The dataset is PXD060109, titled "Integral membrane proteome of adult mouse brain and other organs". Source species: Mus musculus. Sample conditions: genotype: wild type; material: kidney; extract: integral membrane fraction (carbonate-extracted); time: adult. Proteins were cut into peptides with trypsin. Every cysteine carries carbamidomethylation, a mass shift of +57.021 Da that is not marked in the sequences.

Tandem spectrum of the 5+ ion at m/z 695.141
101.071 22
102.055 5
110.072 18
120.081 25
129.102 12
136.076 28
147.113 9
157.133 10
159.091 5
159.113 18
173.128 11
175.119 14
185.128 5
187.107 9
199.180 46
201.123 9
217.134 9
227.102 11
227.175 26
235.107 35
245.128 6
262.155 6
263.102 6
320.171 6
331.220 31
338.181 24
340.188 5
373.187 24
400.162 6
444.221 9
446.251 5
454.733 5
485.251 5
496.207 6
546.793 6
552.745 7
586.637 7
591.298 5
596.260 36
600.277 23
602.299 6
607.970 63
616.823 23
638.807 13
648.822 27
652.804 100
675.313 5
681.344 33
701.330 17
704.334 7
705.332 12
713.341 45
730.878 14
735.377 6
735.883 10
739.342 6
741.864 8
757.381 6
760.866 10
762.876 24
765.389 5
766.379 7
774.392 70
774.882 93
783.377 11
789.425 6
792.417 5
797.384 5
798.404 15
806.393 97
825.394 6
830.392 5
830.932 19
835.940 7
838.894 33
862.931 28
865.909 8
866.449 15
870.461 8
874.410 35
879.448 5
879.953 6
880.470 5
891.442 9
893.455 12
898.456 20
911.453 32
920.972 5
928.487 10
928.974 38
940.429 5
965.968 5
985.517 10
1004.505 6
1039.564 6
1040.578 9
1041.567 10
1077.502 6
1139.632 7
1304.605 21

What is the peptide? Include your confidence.
SLHFDPQDHNLPFQAISVEGM(ox)AIALDYDRR - 0.99

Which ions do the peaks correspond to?
101.071: Imm-Q, 102.055: Imm-E, 110.072: Imm-H, 120.081: Imm-F, 136.076: Imm-Y, 157.133: int. AI-CO, 159.113: int. SV-CO, 173.128: a2, 175.119: y1, 185.128: int. AI, 187.107: int. SV, 201.123: b2, 217.134: int. PF-CO, 235.107: int. FD-CO, 245.128: int. PF, 263.102: int. FD, 320.171: b3-H2O, 331.220: y2, 338.181: b3, 373.187: int. PFQ, 400.162: int. HFD, 444.221: int. PFQA, 446.251: y3, 454.733: y7²⁺, 485.251: b4, 546.793: y9²⁺, 591.298: y4-H2O, 596.260: b10²⁺, 600.277: b5, 616.823: y11-CH4SO²⁺, 648.822: y11²⁺, 652.804: b11²⁺, 681.344: y12-CH4SO²⁺, 701.330: b12²⁺, 704.334: y12-H2O²⁺, 705.332: int. PQDHNL, 713.341: y12²⁺, 730.878: y13-CH4SO²⁺, 762.876: y13²⁺, 774.392: y14-CH4SO²⁺, 797.384: y14-H2O²⁺, 806.393: y14²⁺, 825.394: b7, 830.932: y15-CH4SO²⁺, 838.894: b14²⁺, 862.931: y15²⁺, 865.909: b15-NH3²⁺, 866.449: y16-CH4SO²⁺, 874.410: b15²⁺, 891.442: y7-NH3, 898.456: y16²⁺, 965.968: b17-NH3²⁺, 1004.505: y8-NH3, 1304.605: b11

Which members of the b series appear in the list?
b2, b3, b4, b5, b7, b10, b11, b12, b14 and b15.

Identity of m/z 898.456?
m/z 898.456, ion y16²⁺, the last 16 residues (AISVEGMAIALDYDRR), charge 2+.

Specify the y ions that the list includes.
y1, y2, y3, y7, y9, y11, y12, y13, y14, y15 and y16.

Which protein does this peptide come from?
Low-density lipoprotein receptor-related protein 2 (Lrp2, A2ARV4), residues 2401 to 2430.